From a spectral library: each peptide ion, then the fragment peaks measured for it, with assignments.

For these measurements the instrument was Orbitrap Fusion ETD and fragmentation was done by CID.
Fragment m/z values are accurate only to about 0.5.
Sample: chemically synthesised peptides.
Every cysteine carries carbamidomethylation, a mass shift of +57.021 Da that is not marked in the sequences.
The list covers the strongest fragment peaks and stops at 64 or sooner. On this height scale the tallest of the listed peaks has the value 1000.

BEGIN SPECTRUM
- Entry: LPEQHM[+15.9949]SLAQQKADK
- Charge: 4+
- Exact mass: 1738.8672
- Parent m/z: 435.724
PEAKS
303.28=18
357.95=32
358.85=16
371.44=18
376.82=18
379.08=30
385.90=12
391.75=46
394.92=20 [y7 2+]
403.27=56
404.33=16
407.72=500
408.92=17
413.26=16
414.25=25
415.25=36
416.21=17
417.24=44
418.01=80
419.06=14
419.97=203 [b7 2+]
421.41=25
422.51=22
424.01=73
424.84=23
425.84=12
426.76=56
427.36=57
428.46=16
429.57=96
430.27=24
461.79=38
462.56=15
467.78=15
473.96=14
482.32=13
483.39=21
494.82=54 [y9 2+]
499.20=21
500.33=13
504.88=144
505.93=18
508.16=13
510.85=76
514.47=14
515.84=15
517.06=18
521.85=99
522.75=14
525.80=13
531.91=58
532.55=28
536.68=29
537.42=89 [y14-NH3 3+ or y14-H2O 3+]
538.32=31
543.28=1000 [y14 3+]
561.18=12
568.36=28
569.13=13
573.86=27
574.85=12
579.54=14
701.20=19
741.02=18
END SPECTRUM
Match probability: 0.99

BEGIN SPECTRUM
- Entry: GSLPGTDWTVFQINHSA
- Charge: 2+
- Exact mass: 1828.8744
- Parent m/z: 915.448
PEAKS
541.35=41 [y5]
653.37=41
669.32=52 [y6]
670.28=43
671.42=69
742.45=42
743.38=49
756.43=56
766.66=71
768.46=53
769.45=52
776.87=51
778.03=178 [y14-H2O 2+]
784.44=86
787.04=1000 [y14 2+]
788.56=43
813.47=44
814.43=84 [b8]
816.42=161 [y7]
817.45=71 [y7 iso1]
821.61=43
826.42=81
827.53=49
830.38=48
831.06=59
832.49=50
833.58=103
835.16=46
840.43=84
841.47=52
843.51=124 [y15 2+]
850.61=49
851.56=127
853.44=43
855.49=51
861.66=44
871.39=106
872.45=53
874.47=43
879.56=52
882.82=68
883.53=138
884.47=42
885.52=49
886.76=46
887.45=93
892.54=63
893.68=91
897.31=342 [b9-H2O]
898.16=138 [b9-H2O iso1]
899.48=56
903.35=77
906.14=166
906.91=62
996.51=58 [b10-H2O]
1016.50=70 [y9]
1025.50=49
1070.69=66
1145.67=42
1202.62=79 [y10]
1271.66=44 [b12-H2O]
1289.62=46 [b12]
1317.63=44 [y11]
1325.74=48
END SPECTRUM
Match probability: 0.99

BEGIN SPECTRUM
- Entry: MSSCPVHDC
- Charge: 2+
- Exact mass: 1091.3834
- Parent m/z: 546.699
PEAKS
191.02=88 [a2]
219.06=205 [b2]
221.01=80
248.04=86
288.08=75 [b3-H2O]
294.08=86 [y2]
323.20=48
336.07=100
392.31=80
394.34=53
405.35=80
414.23=77
420.21=428
423.14=48
428.78=745
431.15=248 [y3]
437.82=479 [y7 2+]
448.09=165 [b4-H2O]
449.08=53 [b4-H2O iso1]
466.12=198 [b4]
467.06=51 [b4 iso1]
472.24=60
473.37=55
477.24=46
481.26=160 [y8 2+]
498.24=47
507.22=124
508.24=51
514.16=53
515.04=89
520.19=50
522.90=74
523.93=50
524.95=64
527.08=47
528.10=68
528.93=671
530.24=66 [y4]
531.41=51
532.32=55
534.99=108
537.63=922 [precursor-H2O 2+]
538.29=402
540.38=92
627.26=1000 [y5]
628.24=269 [y5 iso1]
644.23=58 [b6-H2O]
662.25=94 [b6]
670.30=171
701.33=49
757.35=179
787.27=313 [y6]
788.32=86 [y6 iso1]
799.32=133 [b7]
872.37=254
873.45=67
874.30=826 [y7]
875.27=258 [y7 iso1]
884.34=48
914.39=127 [b8]
929.39=178
943.34=57 [y8-H2O]
961.34=419 [y8]
962.36=122 [y8 iso1]
END SPECTRUM
Match probability: 0.99

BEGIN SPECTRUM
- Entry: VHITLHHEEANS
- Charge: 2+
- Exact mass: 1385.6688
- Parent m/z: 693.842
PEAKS
237.06=54 [b2]
350.21=79 [b3]
351.17=74
437.18=58
543.23=50
546.37=55 [b5-H2O]
548.76=82 [b9 2+]
565.27=58
566.32=59
572.28=55
580.30=51
584.34=198 [b10 2+]
585.93=52
592.97=53
594.07=69
595.40=61
604.40=47
609.85=54
611.00=61
611.82=54
614.46=61
618.34=77
619.37=49
621.21=53
622.18=56
627.47=85
629.46=120
630.25=64
631.36=49
633.97=55
635.55=68
636.43=63
640.45=135
641.42=459 [b11 2+]
644.46=109 [y11 2+]
648.51=75
649.40=97
650.27=112
653.57=95
656.97=74
657.87=135
661.56=207
662.44=142
663.35=62
665.49=153
666.55=99
671.00=161
671.97=150
672.99=71
674.35=65
675.42=585
676.30=427
677.32=81
678.65=112
681.56=263
682.50=83
684.18=340
684.98=1000 [precursor-H2O 2+]
685.93=97
687.35=103
823.37=84 [y7]
1029.43=53
1037.41=127 [y9]
1150.52=143 [y10]
END SPECTRUM
Match probability: 0.99